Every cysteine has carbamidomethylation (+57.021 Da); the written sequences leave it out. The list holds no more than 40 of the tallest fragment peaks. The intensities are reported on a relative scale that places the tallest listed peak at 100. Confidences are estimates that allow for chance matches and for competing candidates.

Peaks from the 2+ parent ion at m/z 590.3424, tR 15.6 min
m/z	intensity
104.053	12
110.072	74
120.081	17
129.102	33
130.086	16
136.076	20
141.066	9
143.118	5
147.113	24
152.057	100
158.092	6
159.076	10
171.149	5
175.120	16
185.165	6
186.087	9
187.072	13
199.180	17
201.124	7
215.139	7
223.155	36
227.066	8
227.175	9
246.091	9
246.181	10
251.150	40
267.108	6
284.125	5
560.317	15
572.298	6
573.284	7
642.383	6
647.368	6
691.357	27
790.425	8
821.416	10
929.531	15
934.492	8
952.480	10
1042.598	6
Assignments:
ion	m/z
y1 +K	147.113
y2 +V	246.181
y6	642.383
y9 +TVS	929.531
b2 +HL	251.150
b8	821.416
b9 +I	934.492
y1-H2O	129.102
y1-NH3	130.086
a2	223.155
PDA internal	284.125
imm(H)	110.072
Call: HLTVSPDAIVK - almost certain
PTMs: none
Chemical formula: C53H90N14O16
Mass error: +3.7 ppm
Explained intensity: 42%
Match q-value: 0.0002
Protein's organism: Saccharomyces cerevisiae
Neutral mass: 1178.670 Da
Peptide ends: one end was not made by the enzyme

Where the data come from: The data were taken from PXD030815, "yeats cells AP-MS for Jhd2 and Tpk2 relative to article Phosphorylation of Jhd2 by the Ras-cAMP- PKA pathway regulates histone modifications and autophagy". Material from Saccharomyces cerevisiae was analysed. Sample details: material: affinity-purified protein complexes from cell lysate; medium: YPD rich medium; time: grown to OD600 1.0; extract: anti-FLAG or IgG bead affinity purification, on-bead trypsin digest. Digestion: trypsin. Instrument used: Q Exactive HF. Fragmentation used: HCD.